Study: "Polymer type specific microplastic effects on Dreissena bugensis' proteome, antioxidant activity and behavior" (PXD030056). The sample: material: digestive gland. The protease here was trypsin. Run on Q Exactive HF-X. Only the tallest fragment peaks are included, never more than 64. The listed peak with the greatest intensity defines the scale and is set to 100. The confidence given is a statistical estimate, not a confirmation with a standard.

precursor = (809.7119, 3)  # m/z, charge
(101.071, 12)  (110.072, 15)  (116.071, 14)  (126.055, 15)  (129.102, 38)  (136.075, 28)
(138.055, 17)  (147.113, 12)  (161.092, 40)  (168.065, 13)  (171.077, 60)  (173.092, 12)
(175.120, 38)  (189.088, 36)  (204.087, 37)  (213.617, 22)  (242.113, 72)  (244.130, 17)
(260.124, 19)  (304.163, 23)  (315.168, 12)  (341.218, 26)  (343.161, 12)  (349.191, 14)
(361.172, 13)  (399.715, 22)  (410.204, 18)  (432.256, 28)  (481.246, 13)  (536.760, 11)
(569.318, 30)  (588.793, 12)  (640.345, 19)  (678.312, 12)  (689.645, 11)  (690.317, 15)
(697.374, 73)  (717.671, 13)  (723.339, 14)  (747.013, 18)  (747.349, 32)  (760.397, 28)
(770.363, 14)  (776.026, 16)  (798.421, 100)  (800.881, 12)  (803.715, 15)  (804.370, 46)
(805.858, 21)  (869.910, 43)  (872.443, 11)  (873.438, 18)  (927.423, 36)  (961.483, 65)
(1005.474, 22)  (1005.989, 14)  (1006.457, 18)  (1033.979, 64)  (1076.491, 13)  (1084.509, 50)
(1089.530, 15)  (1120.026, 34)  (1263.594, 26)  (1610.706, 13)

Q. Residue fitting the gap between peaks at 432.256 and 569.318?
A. Difference 137.062, in line with histidine (H) (residue mass 137.059).

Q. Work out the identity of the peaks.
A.
- 175.120: y1 +R
- 304.163: y2 +E
- 432.256: y3 +K
- 569.318: y4 +H
- 640.345: y5 +A
- 697.374: y6 +G
- 349.191: y6 2+
- 798.421: y7 +T
- 399.715: y7 2+
- 961.483: y8 +Y
- 481.246: y8 2+
- 1089.530: y9 +Q
- 588.793: y10 2+ +S
- 1610.706: y14
- 805.858: y14 2+
- 869.910: y15 2+ +K
- 927.423: y16 2+ +D
- 1005.474: y18 2+ +GV
- 1033.979: y19 2+ +G
- 1084.509: y20 2+ +T
- 1120.026: y21 2+ +A
- 747.013: y21 3+
- 776.026: y22 3+ +S
- 189.088: b2 +TS
- 260.124: b3 +A
- 361.172: b4 +T
- 536.760: y9-NH3 2+
- 723.339: y13-H2O 2+
- 171.077: b2-H2O
- 242.113: b3-H2O
- 343.161: b4-H2O
- 161.092: a2
- 803.715: precursor-H2O 3+
- 173.092: internal AT
- 244.130: internal DK
- 315.168: internal TGGV
- 101.071: imm(Q)
- 110.072: imm(H)
- 136.075: imm(Y)
- 747.349: y21 3+ M+1

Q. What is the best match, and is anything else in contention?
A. TSATGGVDKM(+15.99)TDASQYTGAHKER
Estimated confidence: 99%
Runners-up: none in contention